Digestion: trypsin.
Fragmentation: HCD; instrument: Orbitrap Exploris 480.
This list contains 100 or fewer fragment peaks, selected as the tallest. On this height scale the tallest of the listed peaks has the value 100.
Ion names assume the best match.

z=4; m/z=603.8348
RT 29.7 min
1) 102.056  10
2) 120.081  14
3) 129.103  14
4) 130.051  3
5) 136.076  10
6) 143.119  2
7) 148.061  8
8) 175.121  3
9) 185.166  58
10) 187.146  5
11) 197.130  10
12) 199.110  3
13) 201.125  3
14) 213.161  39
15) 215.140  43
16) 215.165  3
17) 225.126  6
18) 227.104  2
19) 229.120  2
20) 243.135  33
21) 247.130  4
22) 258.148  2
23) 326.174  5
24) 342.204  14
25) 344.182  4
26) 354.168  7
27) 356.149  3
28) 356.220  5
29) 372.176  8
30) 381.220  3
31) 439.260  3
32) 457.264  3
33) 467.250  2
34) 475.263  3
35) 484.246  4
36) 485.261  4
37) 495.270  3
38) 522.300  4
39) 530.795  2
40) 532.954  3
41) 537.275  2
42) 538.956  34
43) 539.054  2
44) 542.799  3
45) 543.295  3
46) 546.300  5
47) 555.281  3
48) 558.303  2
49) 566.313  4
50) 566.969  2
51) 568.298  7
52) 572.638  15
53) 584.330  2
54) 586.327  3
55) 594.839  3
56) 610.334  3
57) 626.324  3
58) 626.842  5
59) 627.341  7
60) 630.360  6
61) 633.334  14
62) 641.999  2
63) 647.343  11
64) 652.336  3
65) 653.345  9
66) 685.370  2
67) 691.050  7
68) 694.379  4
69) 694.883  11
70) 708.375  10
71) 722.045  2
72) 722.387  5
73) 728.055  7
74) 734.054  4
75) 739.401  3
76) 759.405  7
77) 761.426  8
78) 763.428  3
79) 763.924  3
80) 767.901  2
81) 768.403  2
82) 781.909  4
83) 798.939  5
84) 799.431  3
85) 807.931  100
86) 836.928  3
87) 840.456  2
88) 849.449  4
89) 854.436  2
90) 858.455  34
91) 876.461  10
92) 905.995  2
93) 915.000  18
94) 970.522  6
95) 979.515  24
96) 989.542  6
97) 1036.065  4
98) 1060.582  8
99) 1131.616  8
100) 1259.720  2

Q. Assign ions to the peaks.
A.
175.121 y1
475.263 y4
546.300 y5
633.334 y6
761.426 y7
381.220 y7^2
876.461 y8
989.542 y9
495.270 y9^2
1060.582 y10
530.795 y10^2
1131.616 y11
566.313 y11^2
1259.720 y12
630.360 y12^2
694.883 y13^2
759.405 y14^2
807.931 y15^2
538.956 y15^3
858.455 y16^2
572.638 y16^3
915.000 y17^2
610.334 y17^3
979.515 y18^2
653.345 y18^3
1036.065 y19^2
691.050 y19^3
734.054 y20^3
213.161 b2
342.204 b3
584.330 b5
849.449 y16-18^2
905.995 y17-18^2
970.522 y18-18^2
185.166 a2
187.146 internal LT-28
197.130 internal LT-18
199.110 internal TP
201.125 internal LD-28
215.140 internal LT
225.126 internal LE-18
227.104 internal PE
229.120 internal LD
243.135 internal LE
258.148 internal EK
326.174 internal ELT-18
344.182 internal ELT
354.168 internal EIE-18
356.149 internal PEE
356.220 internal LEI
372.176 internal EIE
484.246 internal PEEK
485.261 internal LEIE
555.281 internal PEEKA
102.056 immonium E

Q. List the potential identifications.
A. VLEIELTPEEKAALDKSANSVR (very strong)

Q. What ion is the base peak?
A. It is y15^2 at m/z 807.931: the last 15 residues (PEEKAALDKSANSVR), charge 2+.

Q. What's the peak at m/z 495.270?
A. The signal at m/z 495.270 corresponds to y9^2, namely the last 9 residues (LDKSANSVR), charge 2+.